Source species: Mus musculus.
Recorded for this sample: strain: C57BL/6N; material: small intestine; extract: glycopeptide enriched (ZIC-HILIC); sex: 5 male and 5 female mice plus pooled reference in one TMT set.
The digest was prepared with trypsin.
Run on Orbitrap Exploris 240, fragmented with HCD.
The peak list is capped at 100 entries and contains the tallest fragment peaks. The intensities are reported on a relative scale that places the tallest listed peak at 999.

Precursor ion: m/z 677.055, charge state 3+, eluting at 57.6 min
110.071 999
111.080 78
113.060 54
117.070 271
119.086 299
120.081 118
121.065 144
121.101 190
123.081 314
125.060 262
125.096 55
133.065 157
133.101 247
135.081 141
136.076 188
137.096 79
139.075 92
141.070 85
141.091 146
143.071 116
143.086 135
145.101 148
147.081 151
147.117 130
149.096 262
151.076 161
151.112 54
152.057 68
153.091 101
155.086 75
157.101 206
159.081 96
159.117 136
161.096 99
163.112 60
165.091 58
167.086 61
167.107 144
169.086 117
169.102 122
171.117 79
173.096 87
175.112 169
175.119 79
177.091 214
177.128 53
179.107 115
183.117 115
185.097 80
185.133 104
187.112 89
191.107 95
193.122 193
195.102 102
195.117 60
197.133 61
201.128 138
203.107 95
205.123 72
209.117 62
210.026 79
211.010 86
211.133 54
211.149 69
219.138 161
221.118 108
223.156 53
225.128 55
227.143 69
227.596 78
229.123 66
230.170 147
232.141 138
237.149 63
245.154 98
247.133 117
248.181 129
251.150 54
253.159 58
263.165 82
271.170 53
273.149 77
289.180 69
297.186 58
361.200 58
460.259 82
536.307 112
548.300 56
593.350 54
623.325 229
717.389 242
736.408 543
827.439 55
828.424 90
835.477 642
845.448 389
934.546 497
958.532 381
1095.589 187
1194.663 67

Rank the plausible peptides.
[TMT6plex]-TEYLVVHLQGSLVEGR [confident, 99%]

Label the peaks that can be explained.
110.071: immonium H; 136.076: immonium Y; 175.119: y1; 230.170: intact tag; 232.141: y2; 460.259: b2; 536.307: b7^2; 548.300: y10^2; 623.325: b3; 717.389: y7; 736.408: b4; 827.439: y8-18; 828.424: y8-17; 835.477: b5; 845.448: y8; 934.546: b6; 958.532: y9; 1095.589: y10; 1194.663: y11

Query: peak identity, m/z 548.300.
You are looking at y10^2 at m/z 548.300, which corresponds to the last 10 residues (HLQGSLVEGR), charge 2+.